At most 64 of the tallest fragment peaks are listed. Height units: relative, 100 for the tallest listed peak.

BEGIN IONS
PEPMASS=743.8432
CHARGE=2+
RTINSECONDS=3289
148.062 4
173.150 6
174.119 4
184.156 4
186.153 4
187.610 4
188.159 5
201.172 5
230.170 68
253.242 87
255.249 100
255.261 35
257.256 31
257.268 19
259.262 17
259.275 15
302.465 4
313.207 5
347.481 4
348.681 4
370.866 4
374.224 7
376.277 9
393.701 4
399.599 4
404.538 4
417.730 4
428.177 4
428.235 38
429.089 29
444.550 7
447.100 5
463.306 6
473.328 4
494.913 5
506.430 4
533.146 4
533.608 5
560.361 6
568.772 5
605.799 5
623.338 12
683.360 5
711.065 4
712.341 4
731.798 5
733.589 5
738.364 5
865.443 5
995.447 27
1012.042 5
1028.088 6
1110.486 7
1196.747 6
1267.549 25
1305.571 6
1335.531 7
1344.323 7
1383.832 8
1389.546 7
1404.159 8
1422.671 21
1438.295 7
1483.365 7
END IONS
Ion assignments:
- y1 +K(tmt), 376.277
- y2 +S, 463.306
- y3 +C(cam), 623.338
- y4 +D, 738.364
- y6 +PC(cam), 995.447
- b2-CH4SO, 428.235
- cleaved tag, 230.170
Top hit: (tmt)-M(ox)DPC(cam)DC(cam)SK(tmt)
Probability: 0.90
Alternatives: nothing close
Precursor mass error: +3.4 ppm
Matched intensity: 21%
Bond coverage: 5 of 7
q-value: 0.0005
Protein: Metallothionein (A0A3Q2FS41)
Organism: Cyprinodon variegatus
Neutral mass: 1485.672 Da
Residues the ladder does not order: M1-D2, P3-C4

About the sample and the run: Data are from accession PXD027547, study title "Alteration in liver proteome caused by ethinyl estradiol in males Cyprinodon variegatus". The sample was taken from Cyprinodon variegatus. Conditions of this sample: run type: fraction series; material: liver; sex: male; TMT mix: 5 ethinyl estradiol 100 ng/L pools and 5 solvent control (DMSO) pools; time: 7 days exposure. Proteolytic enzyme: trypsin. Data were collected on LTQ Orbitrap Elite.